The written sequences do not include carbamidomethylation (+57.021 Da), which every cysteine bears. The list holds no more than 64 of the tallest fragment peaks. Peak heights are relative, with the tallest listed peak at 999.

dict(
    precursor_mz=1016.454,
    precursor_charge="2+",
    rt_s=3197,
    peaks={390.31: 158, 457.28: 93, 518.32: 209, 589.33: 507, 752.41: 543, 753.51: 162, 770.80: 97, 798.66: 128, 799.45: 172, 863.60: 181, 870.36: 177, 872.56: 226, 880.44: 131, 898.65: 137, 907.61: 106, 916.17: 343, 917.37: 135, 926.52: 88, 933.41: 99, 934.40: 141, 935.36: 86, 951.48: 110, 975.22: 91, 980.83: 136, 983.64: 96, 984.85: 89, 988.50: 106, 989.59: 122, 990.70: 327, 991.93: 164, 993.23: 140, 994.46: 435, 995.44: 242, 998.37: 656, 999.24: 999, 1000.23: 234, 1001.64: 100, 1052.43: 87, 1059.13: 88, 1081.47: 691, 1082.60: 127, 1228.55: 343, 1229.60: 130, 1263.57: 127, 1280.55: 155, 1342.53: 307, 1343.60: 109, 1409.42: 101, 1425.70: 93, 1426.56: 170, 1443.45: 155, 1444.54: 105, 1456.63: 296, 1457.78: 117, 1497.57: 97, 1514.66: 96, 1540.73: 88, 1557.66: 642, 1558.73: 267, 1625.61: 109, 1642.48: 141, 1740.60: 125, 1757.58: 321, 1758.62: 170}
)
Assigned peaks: 390.31 = y3 +DQK, 518.32 = y4 +Q, 589.33 = y5 +A, 752.41 = y6 +Y, 880.44 = y7 +Q, 994.46 = y8 +N, 1081.47 = y9 +S, 1228.55 = y10 +F, 1342.53 = y11 +N, 1456.63 = y12 +N, 1557.66 = y13 +T, 872.56 = y15++ +SV, 916.17 = y16++ +S, 951.48 = b9, 1280.55 = b12 +SNQ, 1514.66 = b14 +YA, 1757.58 = b16 +QD, 457.28 = b5-H2O, 933.41 = b9-H2O, 934.40 = b9-NH3, 1263.57 = b12-NH3, 1426.56 = b13-NH3, 1497.57 = b14-NH3, 1625.61 = b15-NH3, 753.51 = y6 M+1, 935.36 = b9-NH3 M+1, 995.44 = y8 M+1, 1082.60 = y9 M+1, 1229.60 = y10 M+1, 1343.60 = y11 M+1, 1457.78 = y12 M+1, 1558.73 = y13 M+1, 1758.62 = b16 M+1
Rank 1: SNSSVTNNFSNQYAQDQK
Chance of being right: 0.99
Modified residues: none
Molecular formula: C83H126N26O34
Matched intensity: 59%
Backbone bonds with an ion: 14 of 17
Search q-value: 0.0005
Protein match: Suppressor protein MPT5 (MPT5, P39016)
Order not shown by the fragments: S1-N2, S4-V5, Q17-K18

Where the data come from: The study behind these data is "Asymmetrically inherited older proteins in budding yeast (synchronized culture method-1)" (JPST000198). The biological source of the sample is Saccharomyces cerevisiae. Protein digestion was performed with trypsin. The peptides were measured on LTQ Orbitrap. MS2 resolution: low (0.5 m/z tolerance).